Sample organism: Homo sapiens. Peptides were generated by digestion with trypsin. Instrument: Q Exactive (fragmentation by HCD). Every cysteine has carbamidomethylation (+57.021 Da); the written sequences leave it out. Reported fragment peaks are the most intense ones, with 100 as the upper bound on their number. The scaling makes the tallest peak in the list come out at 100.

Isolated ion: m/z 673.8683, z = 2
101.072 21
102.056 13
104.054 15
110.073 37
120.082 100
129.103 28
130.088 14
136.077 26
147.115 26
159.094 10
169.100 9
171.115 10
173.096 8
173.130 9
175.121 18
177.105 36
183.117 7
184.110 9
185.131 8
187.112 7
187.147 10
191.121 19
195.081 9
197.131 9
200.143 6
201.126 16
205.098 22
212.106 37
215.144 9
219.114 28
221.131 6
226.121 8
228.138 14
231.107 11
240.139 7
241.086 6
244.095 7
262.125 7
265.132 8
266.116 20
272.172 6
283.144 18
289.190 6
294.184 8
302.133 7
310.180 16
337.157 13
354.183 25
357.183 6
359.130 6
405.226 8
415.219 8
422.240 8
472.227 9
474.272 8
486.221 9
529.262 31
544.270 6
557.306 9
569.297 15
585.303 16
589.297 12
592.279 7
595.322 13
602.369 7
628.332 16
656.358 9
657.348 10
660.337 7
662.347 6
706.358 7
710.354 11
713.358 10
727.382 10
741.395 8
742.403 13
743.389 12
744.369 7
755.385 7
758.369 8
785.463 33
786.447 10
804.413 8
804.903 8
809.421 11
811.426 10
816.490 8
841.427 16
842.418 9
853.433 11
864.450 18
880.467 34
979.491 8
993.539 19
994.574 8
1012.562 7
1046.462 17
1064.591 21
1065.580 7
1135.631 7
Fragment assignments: 129.103: y1-H2O; 130.088: y1-NH3; 136.077: Imm-Y; 147.115: y1; 159.094: Imm-W; 184.110: a2; 195.081: b2-NH3; 212.106: b2; 240.139: internal-PAA; 265.132: b3-H2O; 266.116: b3-NH3; 283.144: b3; 310.180: y2; 337.157: b4-NH3; 354.183: b4; 472.227: internal-AVDW; 595.322: y4; 710.354: y5; 809.421: y6; 880.467: y7; 993.539: y8; 1064.591: y9; 1135.631: y10
Top candidate: NPAAIAVDWVYK
Match confidence: confident, 99%
Formula: C64H95N15O17
Calculated monoisotopic mass: 1345.7030 Da
Precursor error: +14.1 ppm
Intensity explained: 29%
Bond coverage: 9 of 11
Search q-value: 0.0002
From protein: Very low-density lipoprotein receptor (VLDLR, P98155)
Organism: Homo sapiens
Neutral mass: 1345.722 Da